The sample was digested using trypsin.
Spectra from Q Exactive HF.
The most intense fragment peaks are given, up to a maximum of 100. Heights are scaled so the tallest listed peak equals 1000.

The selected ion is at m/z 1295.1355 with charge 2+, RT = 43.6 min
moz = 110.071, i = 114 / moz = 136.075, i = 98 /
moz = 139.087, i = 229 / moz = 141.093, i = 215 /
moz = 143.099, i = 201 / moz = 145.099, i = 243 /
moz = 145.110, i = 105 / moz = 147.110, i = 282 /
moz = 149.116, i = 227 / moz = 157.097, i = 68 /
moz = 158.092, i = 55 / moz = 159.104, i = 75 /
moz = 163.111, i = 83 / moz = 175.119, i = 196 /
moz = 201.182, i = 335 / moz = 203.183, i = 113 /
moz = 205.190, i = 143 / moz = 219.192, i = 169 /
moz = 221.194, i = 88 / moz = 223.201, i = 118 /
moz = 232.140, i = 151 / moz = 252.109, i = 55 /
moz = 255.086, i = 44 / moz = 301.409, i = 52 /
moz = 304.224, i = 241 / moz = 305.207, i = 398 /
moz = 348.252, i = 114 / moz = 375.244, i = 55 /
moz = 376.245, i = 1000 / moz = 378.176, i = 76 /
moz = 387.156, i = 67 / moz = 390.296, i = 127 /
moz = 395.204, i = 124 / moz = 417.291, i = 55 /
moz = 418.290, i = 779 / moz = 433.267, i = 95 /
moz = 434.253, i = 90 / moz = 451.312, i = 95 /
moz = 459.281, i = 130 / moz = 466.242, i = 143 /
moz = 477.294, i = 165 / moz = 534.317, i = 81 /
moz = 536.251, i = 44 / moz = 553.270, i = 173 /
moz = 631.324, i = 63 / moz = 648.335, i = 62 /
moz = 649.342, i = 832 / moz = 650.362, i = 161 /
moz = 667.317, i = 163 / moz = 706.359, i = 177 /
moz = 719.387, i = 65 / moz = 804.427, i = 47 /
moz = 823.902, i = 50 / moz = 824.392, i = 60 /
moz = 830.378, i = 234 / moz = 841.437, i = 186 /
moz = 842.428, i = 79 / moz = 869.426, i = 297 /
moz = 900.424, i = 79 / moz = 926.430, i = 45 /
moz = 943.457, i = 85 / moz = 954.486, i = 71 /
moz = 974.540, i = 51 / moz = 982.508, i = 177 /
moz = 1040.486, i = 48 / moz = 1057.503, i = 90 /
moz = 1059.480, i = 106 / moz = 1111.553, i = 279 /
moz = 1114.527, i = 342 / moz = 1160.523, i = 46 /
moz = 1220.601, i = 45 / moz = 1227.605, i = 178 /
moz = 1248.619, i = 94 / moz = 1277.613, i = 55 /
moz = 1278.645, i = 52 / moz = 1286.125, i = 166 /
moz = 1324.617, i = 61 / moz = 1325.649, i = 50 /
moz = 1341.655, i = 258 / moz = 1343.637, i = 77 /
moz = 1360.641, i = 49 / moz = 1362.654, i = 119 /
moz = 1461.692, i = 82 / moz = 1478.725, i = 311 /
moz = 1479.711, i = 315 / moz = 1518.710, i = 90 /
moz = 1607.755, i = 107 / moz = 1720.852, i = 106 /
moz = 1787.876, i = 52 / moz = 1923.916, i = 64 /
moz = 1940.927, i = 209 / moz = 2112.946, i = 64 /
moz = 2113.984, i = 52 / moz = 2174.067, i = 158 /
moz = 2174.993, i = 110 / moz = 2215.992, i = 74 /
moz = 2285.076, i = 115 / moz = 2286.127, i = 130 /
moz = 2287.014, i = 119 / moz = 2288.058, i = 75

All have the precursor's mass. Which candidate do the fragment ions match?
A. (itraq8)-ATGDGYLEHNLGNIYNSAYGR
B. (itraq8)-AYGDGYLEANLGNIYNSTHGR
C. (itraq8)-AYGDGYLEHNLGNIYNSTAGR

A, which is (itraq8)-ATGDGYLEHNLGNIYNSAYGR. Ion matches (b and y): 28 for A, 3 for B and 3 for C.

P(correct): 0.99
Peak identities:
Imm-H: 110.071
Imm-Y: 136.075
y1-NH3: 158.092
y1: 175.119
y2: 232.140
internal HN: 252.109
a1: 348.252
b1: 376.245
y3-NH3: 378.176
y3: 395.204
b2-H2O: 459.281
y4: 466.242
b2: 477.294
b3: 534.317
y5-NH3: 536.251
y5: 553.270
b4-H2O: 631.324
b4: 649.342
y6: 667.317
b5: 706.359
b13^2: 823.902
y7: 830.378
a6: 841.437
b6: 869.426
y8-NH3: 926.430
y8: 943.457
b7: 982.508
y9-NH3: 1040.486
y9: 1057.503
b8: 1111.553
y10: 1114.527
y11: 1227.605
b9: 1248.619
prec-H2O^2: 1286.125
y12-NH3: 1324.617
y12: 1341.655
b10: 1362.654
y13-NH3: 1461.692
y13: 1478.725
y14: 1607.755
y15: 1720.852
y17-NH3: 1923.916
y17: 1940.927
y19: 2112.946